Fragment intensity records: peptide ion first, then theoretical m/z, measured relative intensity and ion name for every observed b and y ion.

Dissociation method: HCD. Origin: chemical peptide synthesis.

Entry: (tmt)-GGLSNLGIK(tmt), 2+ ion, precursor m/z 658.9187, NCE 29
1030.646|12 "y8"
941.562|48 "b8"
860.540|33 "y6"
828.478|26 "b7"
773.508|14 "y5"
771.456|40 "b6"
546.381|60 "y3"
544.329|22 "b4"
489.360|16 "y2"
457.297|40 "b3"
376.276|100 "y1"
344.213|14 "b2"
287.192|15 "b1"

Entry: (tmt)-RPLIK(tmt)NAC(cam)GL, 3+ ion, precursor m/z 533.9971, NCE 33
1004.576|12 "y7"
891.492|20 "y6"
734.945|45 "b9++"
706.434|38 "b8++"
626.419|52 "b7++"
590.900|45 "b6++"
386.271|42 "b1"
355.250|9 "b4++"
349.154|100 "y3"
298.708|17 "b3++"
193.639|54 "b1++"
189.123|75 "y2"
132.102|57 "y1"

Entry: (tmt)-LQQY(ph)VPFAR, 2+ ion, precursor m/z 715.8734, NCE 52
842.401|12 "b4"
599.371|70 "b3"
589.346|6 "y5"
490.277|35 "y4"
471.313|78 "b2"
393.224|7 "y3"
343.254|74 "b1"
246.156|30 "y2"
175.119|100 "y1"

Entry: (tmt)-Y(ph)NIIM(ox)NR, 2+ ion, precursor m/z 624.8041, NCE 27
1074.489|21 "b6"
960.446|21 "b5"
813.411|100 "b4"
776.408|13 "y6"
700.327|62 "b3"
662.365|11 "y5"
587.243|28 "b2"
549.281|19 "y4"
473.200|15 "b1"
436.197|41 "y3"
289.162|45 "y2"
175.119|76 "y1"

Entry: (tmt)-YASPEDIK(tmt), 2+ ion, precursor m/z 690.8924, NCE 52
892.425|3 "b6"
830.482|1 "y5"
733.429|1 "y4"
604.387|3 "y3"
551.303|13 "b3"
489.360|22 "y2"
464.271|40 "b2"
393.234|100 "b1"
376.276|40 "y1"

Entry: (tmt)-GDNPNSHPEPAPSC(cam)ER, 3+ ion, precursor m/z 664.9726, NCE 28
1042.462|40 "y9"
816.367|40 "y7"
814.389|20 "b6"
590.264|20 "y10++"
589.275|100 "b9++"
521.735|60 "y9++"
476.228|100 "b7++"
408.687|20 "y7++"
402.219|20 "b2"

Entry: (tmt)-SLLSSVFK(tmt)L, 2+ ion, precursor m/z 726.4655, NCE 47
1135.729|1 "y8"
1022.645|4 "y7"
963.571|5 "b7"
909.561|9 "y6"
822.529|5 "y5"
816.503|11 "b6"
735.497|5 "y4"
717.434|35 "b5"
660.918|1 "b8++"
636.428|19 "y3"
630.402|31 "b4"
543.370|39 "b3"
489.360|23 "y2"
430.286|71 "b2"
317.202|100 "b1"

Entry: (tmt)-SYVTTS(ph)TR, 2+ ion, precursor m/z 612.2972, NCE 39
781.429|6 "b5"
680.382|59 "b4"
579.334|100 "b3"
480.266|75 "b2"
317.202|54 "b1"
276.167|66 "y2"
175.119|91 "y1"

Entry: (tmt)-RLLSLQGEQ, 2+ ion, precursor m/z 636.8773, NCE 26
1126.678|36 "b8"
997.636|10 "b7"
940.614|26 "b6"
812.556|10 "b5"
699.471|6 "b4"
661.315|4 "y6"
612.439|10 "b3"
574.283|2 "y5"
563.843|100 "b8++"
499.321|8 "b7++"
470.811|22 "b6++"
461.199|5 "y4"
406.781|2 "b5++"
386.271|4 "b1"
350.239|2 "b4++"
333.140|6 "y3"
147.076|32 "y1"

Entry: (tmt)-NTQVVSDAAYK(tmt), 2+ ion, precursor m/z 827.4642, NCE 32
1310.715|32 "y10"
1278.653|17 "b10"
1209.668|19 "y9"
1115.589|36 "b9"
1081.609|31 "y8"
1044.552|23 "b8"
982.541|71 "y7"
973.515|81 "b7"
883.472|63 "y6"
858.488|17 "b6"
796.440|27 "y5"
771.456|56 "b5"
681.413|100 "y4"
672.388|73 "b4"
610.376|29 "y3"
573.319|69 "b3"
539.339|42 "y2"
445.261|33 "b2"
376.276|61 "y1"
344.213|45 "b1"

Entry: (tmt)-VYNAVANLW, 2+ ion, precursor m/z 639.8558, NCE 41
961.530|17 "b7"
847.488|27 "b6"
776.450|37 "b5"
677.382|100 "b4"
606.345|66 "b3"
492.302|17 "b2"
329.239|20 "b1"
318.181|3 "y2"
205.097|9 "y1"